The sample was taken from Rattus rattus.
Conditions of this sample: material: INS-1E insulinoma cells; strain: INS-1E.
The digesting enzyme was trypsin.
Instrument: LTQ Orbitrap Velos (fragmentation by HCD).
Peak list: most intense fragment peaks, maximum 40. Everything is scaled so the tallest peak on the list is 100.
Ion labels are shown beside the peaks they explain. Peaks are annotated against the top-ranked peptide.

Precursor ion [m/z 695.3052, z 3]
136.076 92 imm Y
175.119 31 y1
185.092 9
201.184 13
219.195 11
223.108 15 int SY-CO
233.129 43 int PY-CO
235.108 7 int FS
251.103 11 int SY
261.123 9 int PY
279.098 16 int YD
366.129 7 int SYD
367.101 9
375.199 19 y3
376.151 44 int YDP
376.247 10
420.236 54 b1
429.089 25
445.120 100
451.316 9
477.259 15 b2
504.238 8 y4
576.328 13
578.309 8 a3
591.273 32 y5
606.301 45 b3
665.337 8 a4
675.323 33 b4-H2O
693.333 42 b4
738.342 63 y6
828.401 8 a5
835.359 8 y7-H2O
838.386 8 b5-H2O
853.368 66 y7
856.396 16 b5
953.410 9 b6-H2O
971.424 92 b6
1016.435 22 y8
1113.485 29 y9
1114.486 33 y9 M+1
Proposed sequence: [iTRAQ8plex]-DGESYDPYDFSEAER
Conf.: high, 99%
Other contenders: -
Modified residues: an iTRAQ 8-plex tag on the N-terminus
Chemical formula: C83[13C]7H126N21[15N]O35
Theoretical neutral mass: 2082.8961 Da
Mass error: -1.1 ppm
Share of listed intensity explained: 82%
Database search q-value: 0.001
Neutral mass: 2082.894 Da